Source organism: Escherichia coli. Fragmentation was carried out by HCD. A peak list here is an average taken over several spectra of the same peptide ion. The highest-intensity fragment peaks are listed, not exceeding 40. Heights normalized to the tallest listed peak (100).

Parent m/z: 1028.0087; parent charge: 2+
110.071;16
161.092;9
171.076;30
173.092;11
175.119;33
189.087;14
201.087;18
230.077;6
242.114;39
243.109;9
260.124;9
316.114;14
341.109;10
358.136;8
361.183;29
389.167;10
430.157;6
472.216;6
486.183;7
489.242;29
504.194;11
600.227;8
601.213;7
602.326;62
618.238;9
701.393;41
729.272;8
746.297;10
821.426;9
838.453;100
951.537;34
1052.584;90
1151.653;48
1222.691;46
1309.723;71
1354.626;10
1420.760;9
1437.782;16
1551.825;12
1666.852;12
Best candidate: STAEDNQSAVTIHVLQGER
Certainty: confident, 99%
Not ruled out: none
Modified residues: none
Formula: C84H139N27O33
Backbone bonds with an ion: 16 of 18
Protein: Chaperone protein DnaK (dnaK, P0A6Y8)
Order not shown by the fragments: S1-T2, G17-E18
Fragment assignments: 175.119: y1; 361.183: y3; 489.242: y4; 602.326: y5; 701.393: y6; 838.453: y7; 951.537: y8; 1052.584: y9; 1151.653: y10; 1222.691: y11; 1309.723: y12; 1437.782: y13; 1551.825: y14; 1666.852: y15; 189.087: b2; 260.124: b3; 389.167: b4; 504.194: b5; 618.238: b6; 746.297: b7; 1354.626: b13; 472.216: y4-NH3; 821.426: y7-NH3; 1420.760: y13-NH3; 171.076: b2-H2O; 242.114: b3-H2O; 486.183: b5-H2O; 600.227: b6-H2O; 601.213: b6-NH3; 729.272: b7-NH3; 161.092: a2; 173.092: int(TA); 201.087: int(AE); 230.077: int(DN); 243.109: int(NQ); 316.114: int(AED); 358.136: int(DNQ); 430.157: int(AEDN); 110.071: imm. H